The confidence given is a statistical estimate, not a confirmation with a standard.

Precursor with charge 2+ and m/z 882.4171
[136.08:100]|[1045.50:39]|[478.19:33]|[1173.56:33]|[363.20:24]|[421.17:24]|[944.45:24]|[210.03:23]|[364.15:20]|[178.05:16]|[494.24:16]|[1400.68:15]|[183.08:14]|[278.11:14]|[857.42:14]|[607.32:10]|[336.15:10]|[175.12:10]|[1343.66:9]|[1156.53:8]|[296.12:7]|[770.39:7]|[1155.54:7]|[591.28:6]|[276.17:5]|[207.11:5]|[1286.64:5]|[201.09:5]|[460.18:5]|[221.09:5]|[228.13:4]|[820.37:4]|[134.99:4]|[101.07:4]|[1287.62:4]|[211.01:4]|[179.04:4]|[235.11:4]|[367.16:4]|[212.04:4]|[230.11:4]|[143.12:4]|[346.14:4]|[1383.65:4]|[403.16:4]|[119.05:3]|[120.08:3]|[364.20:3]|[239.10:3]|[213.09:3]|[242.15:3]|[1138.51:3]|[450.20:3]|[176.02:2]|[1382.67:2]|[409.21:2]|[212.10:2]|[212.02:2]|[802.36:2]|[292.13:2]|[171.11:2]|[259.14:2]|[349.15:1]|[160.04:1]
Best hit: [+42.0106]-SAYGGLQTSSYLMSTR
Probability: 99%
Mods: acetylation on the N-terminus
Elemental formula: C75H118N20O27S
Precursor error: +0.0 ppm
Cleavages seen: 14 of 15
Precursor neutral mass: 1762.820 Da
Stretches of unproven order: S1-A2
Fragment assignments:
immonium Q 101.07
immonium Y 136.08
int. GL-CO 143.12
int. GL 171.11
y1+ 175.12
b2-H2O+ 183.08
b2+ 201.09
int. AY-CO 207.11
int. QT-H2O 212.10
int. YG 221.09
int. GGL 228.13
int. QT 230.11
int. AY 235.11
int. LQ 242.15
y2-NH3+ 259.14
y2+ 276.17
int. YGG 278.11
int. AYG 292.13
a3+ 336.15
b3-H2O+ 346.14
int. AYGG 349.15
y3+ 363.20
b3+ 364.15
b4-H2O+ 403.16
b4+ 421.17
a5+ 450.20
b5-H2O+ 460.18
b5+ 478.19
y4+ 494.24
b6+ 591.28
y5+ 607.32
y6+ 770.39
y7+ 857.42
y8+ 944.45
y9+ 1045.50
y10-H2O+ 1155.54
y10-NH3+ 1156.53
y10+ 1173.56
y11+ 1286.64
y12+ 1343.66
y13-H2O+ 1382.67
y13+ 1400.68

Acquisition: Derived from Homo sapiens. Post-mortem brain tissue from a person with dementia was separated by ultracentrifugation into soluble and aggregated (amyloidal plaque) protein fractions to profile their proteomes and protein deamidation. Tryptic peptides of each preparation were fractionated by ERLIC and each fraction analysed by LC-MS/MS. The sample: run type: fraction series; material: post-mortem brain tissue; clinical group: dementia; fraction: ERLIC fraction 05. Digestion enzyme: trypsin. Fragmentation was done with HCD.